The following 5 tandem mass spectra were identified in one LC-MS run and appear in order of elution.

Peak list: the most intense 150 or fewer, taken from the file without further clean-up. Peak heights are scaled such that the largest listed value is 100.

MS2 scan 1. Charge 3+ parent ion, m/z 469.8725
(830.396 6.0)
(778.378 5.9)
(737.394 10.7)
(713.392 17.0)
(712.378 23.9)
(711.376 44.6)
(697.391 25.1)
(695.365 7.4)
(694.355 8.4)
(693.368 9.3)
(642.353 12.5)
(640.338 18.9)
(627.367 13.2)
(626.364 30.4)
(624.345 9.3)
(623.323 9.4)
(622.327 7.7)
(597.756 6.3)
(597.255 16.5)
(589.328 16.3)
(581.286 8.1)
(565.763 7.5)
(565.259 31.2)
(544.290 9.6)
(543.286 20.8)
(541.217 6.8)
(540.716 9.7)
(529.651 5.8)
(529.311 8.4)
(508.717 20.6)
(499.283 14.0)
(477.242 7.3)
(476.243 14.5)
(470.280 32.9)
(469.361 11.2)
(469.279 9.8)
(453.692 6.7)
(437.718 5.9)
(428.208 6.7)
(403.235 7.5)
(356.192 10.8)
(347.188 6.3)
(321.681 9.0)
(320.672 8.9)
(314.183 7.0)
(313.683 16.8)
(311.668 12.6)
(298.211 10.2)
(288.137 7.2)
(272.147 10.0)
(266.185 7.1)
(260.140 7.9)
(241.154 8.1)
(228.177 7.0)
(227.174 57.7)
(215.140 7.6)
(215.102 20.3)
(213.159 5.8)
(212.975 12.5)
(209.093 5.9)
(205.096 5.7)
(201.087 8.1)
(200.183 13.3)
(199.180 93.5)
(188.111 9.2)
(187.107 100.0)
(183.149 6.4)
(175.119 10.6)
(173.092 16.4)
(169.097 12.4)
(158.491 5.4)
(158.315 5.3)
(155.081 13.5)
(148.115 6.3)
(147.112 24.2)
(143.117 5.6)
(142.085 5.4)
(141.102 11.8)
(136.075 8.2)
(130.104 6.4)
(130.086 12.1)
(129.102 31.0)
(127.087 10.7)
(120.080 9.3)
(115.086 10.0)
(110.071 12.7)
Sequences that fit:
* DVLC[Propionamide]M[Oxidation]GHAEM[Oxidation]AK	0.90
Matched intensity: 26%
From protein: 6-phosphogluconate dehydrogenase, decarboxylating (PGD, A0A3S5ZPM3)
Fragment ions: 110.071 is H immonium | 129.102 is y1-H2O | 130.086 is y1-NH3 | 130.104 is y1-H2O M+1 | 147.112 is y1 | 148.115 is y1 M+1 | 187.107 is a2 | 188.111 is a2 M+1 | 215.102 is b2 | 453.692 is y8++ | 508.717 is y9-CH4SO++ | 540.716 is y9++ | 541.217 is y9++ M+1 | 565.259 is y5 | 597.255 is y10++ | 597.756 is y10++ M+1

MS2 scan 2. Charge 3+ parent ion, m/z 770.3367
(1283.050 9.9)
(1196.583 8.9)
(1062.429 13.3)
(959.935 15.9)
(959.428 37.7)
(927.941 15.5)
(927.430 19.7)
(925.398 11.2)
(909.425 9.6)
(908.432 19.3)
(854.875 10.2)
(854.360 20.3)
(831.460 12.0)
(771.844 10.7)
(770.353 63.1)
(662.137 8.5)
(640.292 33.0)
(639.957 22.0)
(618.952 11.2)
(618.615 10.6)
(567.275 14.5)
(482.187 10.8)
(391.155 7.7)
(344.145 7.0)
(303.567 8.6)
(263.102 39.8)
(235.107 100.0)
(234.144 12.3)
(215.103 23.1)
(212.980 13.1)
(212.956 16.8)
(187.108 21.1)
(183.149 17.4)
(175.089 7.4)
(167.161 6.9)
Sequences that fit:
* DFEPIM[Oxidation]EQQIHQDDFGESK	0.90
Matched intensity: 51%
From protein: Elongator complex protein 1 (ELP1, E1BBQ3)
Fragment ions: 234.144 is y2 | 235.107 is a2 | 263.102 is b2 | 567.275 is y5 | 639.957 is y16+++ | 640.292 is y16+++ M+1 | 854.360 is y14++ | 925.398 is y8 | 927.430 is y16-CH4SO++ | 959.428 is y16++ | 959.935 is y16++ M+1 | 1062.429 is y9

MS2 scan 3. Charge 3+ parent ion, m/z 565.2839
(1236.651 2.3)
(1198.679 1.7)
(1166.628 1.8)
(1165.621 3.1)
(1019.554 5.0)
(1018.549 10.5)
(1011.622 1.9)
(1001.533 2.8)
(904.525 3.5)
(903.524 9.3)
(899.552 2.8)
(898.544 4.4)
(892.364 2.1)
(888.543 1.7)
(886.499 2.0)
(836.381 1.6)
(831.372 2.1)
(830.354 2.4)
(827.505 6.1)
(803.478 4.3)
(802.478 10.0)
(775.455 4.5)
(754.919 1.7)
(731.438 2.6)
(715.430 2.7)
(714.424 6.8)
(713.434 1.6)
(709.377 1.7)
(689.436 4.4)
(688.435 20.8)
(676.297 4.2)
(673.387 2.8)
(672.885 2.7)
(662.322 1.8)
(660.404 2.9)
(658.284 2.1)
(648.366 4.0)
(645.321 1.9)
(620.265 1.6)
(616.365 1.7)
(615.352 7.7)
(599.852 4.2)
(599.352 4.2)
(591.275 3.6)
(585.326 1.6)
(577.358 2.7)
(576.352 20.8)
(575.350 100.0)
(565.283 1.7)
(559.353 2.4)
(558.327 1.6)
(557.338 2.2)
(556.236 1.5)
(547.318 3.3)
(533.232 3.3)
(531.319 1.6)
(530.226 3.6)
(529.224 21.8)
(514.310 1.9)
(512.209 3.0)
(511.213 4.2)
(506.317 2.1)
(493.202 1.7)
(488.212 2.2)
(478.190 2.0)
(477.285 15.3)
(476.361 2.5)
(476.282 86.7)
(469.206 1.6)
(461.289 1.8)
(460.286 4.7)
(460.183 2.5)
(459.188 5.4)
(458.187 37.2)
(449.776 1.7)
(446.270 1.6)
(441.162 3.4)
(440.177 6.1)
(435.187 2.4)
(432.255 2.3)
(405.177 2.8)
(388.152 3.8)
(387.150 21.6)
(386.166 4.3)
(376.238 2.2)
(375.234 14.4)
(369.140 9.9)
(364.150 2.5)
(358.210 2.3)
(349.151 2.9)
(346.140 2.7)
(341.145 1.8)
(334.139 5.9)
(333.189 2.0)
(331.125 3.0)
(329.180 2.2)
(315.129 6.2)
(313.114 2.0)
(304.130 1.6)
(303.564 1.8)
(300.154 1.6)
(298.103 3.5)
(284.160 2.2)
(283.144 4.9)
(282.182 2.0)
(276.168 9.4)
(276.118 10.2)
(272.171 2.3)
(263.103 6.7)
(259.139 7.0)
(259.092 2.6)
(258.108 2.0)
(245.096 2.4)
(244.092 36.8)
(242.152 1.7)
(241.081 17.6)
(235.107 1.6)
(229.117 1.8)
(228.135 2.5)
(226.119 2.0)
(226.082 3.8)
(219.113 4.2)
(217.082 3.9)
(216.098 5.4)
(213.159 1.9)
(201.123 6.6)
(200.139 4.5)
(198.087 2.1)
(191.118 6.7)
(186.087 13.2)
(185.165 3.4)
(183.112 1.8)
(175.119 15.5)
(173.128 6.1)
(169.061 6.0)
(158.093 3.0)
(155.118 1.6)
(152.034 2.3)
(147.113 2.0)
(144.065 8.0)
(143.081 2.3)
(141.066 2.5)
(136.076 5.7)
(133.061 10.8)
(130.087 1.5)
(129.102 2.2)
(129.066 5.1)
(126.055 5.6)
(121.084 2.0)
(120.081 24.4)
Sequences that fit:
* [Acetyl]-TDQAAFDTNIVTVTR	0.99
Matched intensity: 74%
Fragment ions: 120.081 is F immonium | 121.084 is F immonium M+1 | 143.081 is internal AA | 144.065 is b1 | 158.093 is y1-NH3 | 173.128 is internal VT-CO | 175.119 is y1 | 183.112 is internal VT-H2O | 185.165 is internal IV-CO | 191.118 is internal AF-CO | 198.087 is internal TN-H2O | 200.139 is internal NI-CO | 201.123 is internal VT | 213.159 is internal IV | 216.098 is internal TN | 217.082 is internal DT | 219.113 is internal AF | 228.135 is internal NI | 235.107 is internal FD-CO | 241.081 is b2-H2O | 244.092 is internal DQ | 245.096 is internal DQ M+1 | 259.092 is b2 | 259.139 is y2-NH3 | 263.103 is internal FD | 276.168 is y2 | 313.114 is internal DTN-H2O | 315.129 is internal DQA | 329.180 is internal TNI | 331.125 is internal DTN | 334.139 is internal AFD | 346.140 is internal FDT-H2O | 358.210 is y3-NH3 | 364.150 is internal FDT | 369.140 is b3-H2O | 375.234 is y3 | 376.238 is y3 M+1 | 386.166 is internal DQAA | 387.150 is b3 | 388.152 is b3 M+1 | 405.177 is internal AAFD | 435.187 is internal AFDT | 440.177 is b4-H2O | 441.162 is b4-NH3 | 458.187 is b4 | 459.188 is b4 M+1 | 476.282 is y4 | 477.285 is y4 M+1 | 478.190 is internal FDTN | 511.213 is b5-H2O | 529.224 is b5 | 530.226 is b5 M+1 | 557.338 is y5-H2O | 558.327 is y5-NH3 | 565.283 is precursor+++ | 575.350 is y5 | 576.352 is y5 M+1 | 577.358 is y5 M+2 | 658.284 is b6-H2O | 676.297 is b6 | 688.435 is y6 | 689.436 is y6 M+1 | 709.377 is y13-H2O++ | 802.478 is y7 | 803.478 is y7 M+1 | 886.499 is y8-NH3 | 892.364 is b8 | 903.524 is y8 | 904.525 is y8 M+1 | 1001.533 is y9-NH3 | 1018.549 is y9 | 1019.554 is y9 M+1 | 1165.621 is y10 | 1166.628 is y10 M+1 | 1236.651 is y11

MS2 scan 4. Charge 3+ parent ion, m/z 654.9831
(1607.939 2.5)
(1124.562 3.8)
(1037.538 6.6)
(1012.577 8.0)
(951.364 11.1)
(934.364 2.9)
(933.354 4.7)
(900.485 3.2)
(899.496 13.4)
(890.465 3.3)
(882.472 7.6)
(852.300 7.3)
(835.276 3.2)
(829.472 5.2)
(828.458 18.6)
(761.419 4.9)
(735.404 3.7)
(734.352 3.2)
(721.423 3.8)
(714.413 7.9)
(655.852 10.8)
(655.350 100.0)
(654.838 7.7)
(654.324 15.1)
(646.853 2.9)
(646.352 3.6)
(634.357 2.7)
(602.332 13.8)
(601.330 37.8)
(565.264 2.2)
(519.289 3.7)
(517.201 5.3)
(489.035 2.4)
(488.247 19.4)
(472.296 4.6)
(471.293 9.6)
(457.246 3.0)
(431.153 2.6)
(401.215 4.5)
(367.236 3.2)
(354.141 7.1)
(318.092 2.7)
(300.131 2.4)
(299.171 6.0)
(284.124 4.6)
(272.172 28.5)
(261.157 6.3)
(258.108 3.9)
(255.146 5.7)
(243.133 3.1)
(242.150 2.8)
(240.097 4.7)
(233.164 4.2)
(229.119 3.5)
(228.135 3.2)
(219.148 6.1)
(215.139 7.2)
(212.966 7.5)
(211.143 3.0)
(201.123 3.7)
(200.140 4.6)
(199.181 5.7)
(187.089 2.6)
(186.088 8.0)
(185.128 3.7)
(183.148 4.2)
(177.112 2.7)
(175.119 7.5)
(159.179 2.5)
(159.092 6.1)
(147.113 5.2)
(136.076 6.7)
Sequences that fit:
* EQNYSDDVLANIISEPR	0.99
Matched intensity: 48%
From protein: Amyloid-beta A4 protein (APP, A0A3Q1LUG2)
Fragment ions: 136.076 is Y immonium | 175.119 is y1 | 185.128 is internal LA | 186.088 is internal AN | 187.089 is internal AN M+1 | 200.140 is internal NI-CO | 201.123 is internal IS | 228.135 is internal NI | 240.097 is b2-H2O | 255.146 is y2-NH3 | 258.108 is b2 | 272.172 is y2 | 299.171 is internal LAN | 318.092 is internal SDD | 354.141 is b3-H2O | 401.215 is y3 | 488.247 is y4 | 517.201 is b4-H2O | 601.330 is y5 | 602.332 is y5 M+1 | 714.413 is y6 | 828.458 is y7 | 835.276 is b7-NH3 | 852.300 is b7 | 882.472 is y8-NH3 | 899.496 is y8 | 933.354 is b8-H2O | 934.364 is b8-H2O M+1 | 951.364 is b8 | 1012.577 is y9

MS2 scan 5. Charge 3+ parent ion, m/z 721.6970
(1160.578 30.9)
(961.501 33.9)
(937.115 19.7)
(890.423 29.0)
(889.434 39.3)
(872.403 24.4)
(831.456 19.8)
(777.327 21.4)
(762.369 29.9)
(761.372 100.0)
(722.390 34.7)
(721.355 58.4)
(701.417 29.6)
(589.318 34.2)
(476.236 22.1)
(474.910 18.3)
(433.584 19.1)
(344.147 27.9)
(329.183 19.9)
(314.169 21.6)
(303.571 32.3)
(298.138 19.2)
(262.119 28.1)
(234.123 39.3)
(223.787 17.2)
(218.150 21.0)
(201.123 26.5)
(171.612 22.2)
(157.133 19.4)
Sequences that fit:
* NFDSLEALISAIQGDIEEAK	0.90
Matched intensity: 54%
From protein: Riboflavin kinase (RFK, F6R223)
Fragment ions: 201.123 is y2-NH3 | 218.150 is y2 | 234.123 is a2 | 262.119 is b2 | 314.169 is internal LEA | 329.183 is y3-H2O | 476.236 is y4 | 589.318 is y5 | 761.372 is y7 | 762.369 is y7 M+1 | 872.403 is b8-H2O | 889.434 is y8 | 890.423 is b8 | 1160.578 is y11

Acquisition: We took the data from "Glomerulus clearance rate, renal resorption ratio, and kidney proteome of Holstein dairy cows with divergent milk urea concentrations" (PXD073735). The sample material stems from Bos taurus. The sample: strain: German Holstein; material: kidney cortex and medulla; medium: total mixed ration, 15% crude protein. Digestion protease: trypsin. Instrument | Q Exactive HF.